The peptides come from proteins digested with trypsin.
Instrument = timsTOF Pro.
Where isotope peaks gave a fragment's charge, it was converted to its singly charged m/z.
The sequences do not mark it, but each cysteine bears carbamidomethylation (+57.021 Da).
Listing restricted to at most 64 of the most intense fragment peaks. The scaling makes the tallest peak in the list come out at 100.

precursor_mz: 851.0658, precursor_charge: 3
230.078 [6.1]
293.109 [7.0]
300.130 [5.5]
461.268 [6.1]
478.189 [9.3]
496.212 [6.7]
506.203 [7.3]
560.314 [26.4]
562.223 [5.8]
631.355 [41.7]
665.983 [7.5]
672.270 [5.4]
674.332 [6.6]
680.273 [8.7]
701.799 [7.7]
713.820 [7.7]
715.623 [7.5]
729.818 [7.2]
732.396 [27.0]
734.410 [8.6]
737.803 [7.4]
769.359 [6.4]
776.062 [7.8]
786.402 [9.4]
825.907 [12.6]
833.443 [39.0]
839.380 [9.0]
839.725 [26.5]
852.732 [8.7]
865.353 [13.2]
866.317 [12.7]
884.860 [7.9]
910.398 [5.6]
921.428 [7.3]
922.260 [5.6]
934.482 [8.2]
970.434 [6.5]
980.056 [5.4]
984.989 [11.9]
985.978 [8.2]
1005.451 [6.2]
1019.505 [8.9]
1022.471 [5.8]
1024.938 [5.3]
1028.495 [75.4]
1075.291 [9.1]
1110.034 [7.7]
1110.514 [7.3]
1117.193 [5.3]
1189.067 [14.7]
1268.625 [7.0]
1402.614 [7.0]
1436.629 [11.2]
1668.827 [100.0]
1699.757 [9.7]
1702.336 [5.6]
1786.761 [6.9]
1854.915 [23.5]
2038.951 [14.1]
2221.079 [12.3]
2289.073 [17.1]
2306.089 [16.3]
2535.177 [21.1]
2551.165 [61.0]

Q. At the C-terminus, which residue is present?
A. Arginine, written R.

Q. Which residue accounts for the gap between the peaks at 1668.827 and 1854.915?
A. Taking the difference yields 186.088, in agreement with tryptophan (W), residue mass 186.079.

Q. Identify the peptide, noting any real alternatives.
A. SSASYSNWPGHLDSQTTTAVGSAAR [0.99]

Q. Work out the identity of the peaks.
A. b5-H2O = 478.189, b5 = 496.212, y6 = 560.314, y7 = 631.355, b13++ = 701.799, y8 = 732.396, y16++ = 786.402, y17-H2O++ = 825.907, y9 = 833.443, b8-H2O = 865.353, b8-NH3 = 866.317, b17++ = 910.398, y10 = 934.482, y19++ = 984.989, y20-H2O++ = 1019.505, y20++ = 1028.495, y21++ = 1110.034, y23++ = 1189.067, b13 = 1402.614, y17 = 1668.827, y18 = 1854.915, y20-NH3 = 2038.951, y22-NH3 = 2289.073, y22 = 2306.089

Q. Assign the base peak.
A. m/z: 1668.827 | Ion: y17 | Description: the last 17 residues (PGHLDSQTTTAVGSAAR), charge 1+

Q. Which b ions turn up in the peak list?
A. b5, b13 and b17.

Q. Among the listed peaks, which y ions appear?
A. y6, y7, y8, y9, y10, y16, y17, y18, y19, y20, y21, y22 and y23.